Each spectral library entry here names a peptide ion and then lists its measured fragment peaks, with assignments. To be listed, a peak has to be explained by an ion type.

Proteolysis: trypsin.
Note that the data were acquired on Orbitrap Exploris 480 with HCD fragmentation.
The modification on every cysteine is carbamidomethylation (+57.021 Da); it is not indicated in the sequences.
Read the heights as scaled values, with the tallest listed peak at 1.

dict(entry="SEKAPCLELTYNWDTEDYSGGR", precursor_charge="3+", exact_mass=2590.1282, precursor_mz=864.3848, mz=[136.0756,159.0913,175.1190,376.1954,416.2171,539.2588,654.2805,673.2883,783.3279,786.3779,884.3758,915.4189,999.4029,1028.5035,1111.5527,1129.5674,1185.4772,1299.5157], h=[0.624,0.643,0.199,0.268,0.365,0.339,0.360,0.234,0.334,0.401,0.770,0.360,1.000,0.229,0.355,0.237,0.466,0.458], assignment=["imm Y","imm W","y1","y4","b4","y5","y6","b6","y7","b7","y8","b8","y9","b9","b10-H2O","b10","y10","y11"])
Estimated probability: 0.99

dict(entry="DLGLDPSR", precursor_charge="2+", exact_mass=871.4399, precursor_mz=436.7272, mz=[175.1187,201.1229,229.1174,286.1382,359.2026,474.2294,587.3159,644.3354], h=[0.332,1.000,0.194,0.142,0.476,0.155,0.067,0.725], assignment=["y1","a2","b2","b3","y3","y4","y5","y6"])
Estimated probability: 0.98

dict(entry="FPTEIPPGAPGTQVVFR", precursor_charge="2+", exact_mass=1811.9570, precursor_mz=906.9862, mz=[120.0804,171.1128,175.1189,181.0971,199.1078,217.1335,231.0967,245.1287,310.1390,323.1711,328.1502,346.1766,441.2336,447.2229,457.2070,475.2183,560.3072,564.8110,570.2933,588.3024,613.3375,685.3511,903.5058,910.4725,974.5457,1031.5630,1128.6166,1207.6566,1208.6553,1225.6685,1338.7577,1568.8339], h=[0.018,0.013,0.014,0.011,0.025,0.035,0.017,0.034,0.034,0.026,0.086,0.029,0.123,0.031,0.060,0.255,0.236,0.014,0.058,0.305,0.295,0.021,0.085,0.019,0.010,0.036,0.122,0.026,0.026,1.000,0.039,0.022], assignment=["imm F","int. PT-CO","y1","int. PT-H2O","int. PT","a2","int. TE","b2","int. PTE-H2O","int. PPGA","int. PTE","b3","int. PTEI","a4","b4-H2O","b4","a5","y11(2+)","b5-H2O","b5","y12(2+)","b6","y8","b9","y9","y10","y11","y12-H2O","y12-H2O 13C","y12","y13","y15"])
Estimated probability: 0.99

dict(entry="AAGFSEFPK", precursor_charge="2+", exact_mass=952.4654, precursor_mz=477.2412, mz=[102.0549,115.0865,120.0806,129.1021,130.0860,143.0813,147.1126,200.1031,226.1549,244.1650,391.2352,468.2393,607.3079,811.3960,882.4303], h=[0.102,0.563,0.588,0.397,0.094,0.389,0.235,0.077,0.116,1.000,0.080,0.076,0.272,0.554,0.087], assignment=["imm E","a2","imm F","y1-H2O","y1-NH3","b2","y1","b3","y2-H2O","y2","y3","precursor-H2O(2+)","y5","y7","y8"])
Estimated probability: 0.99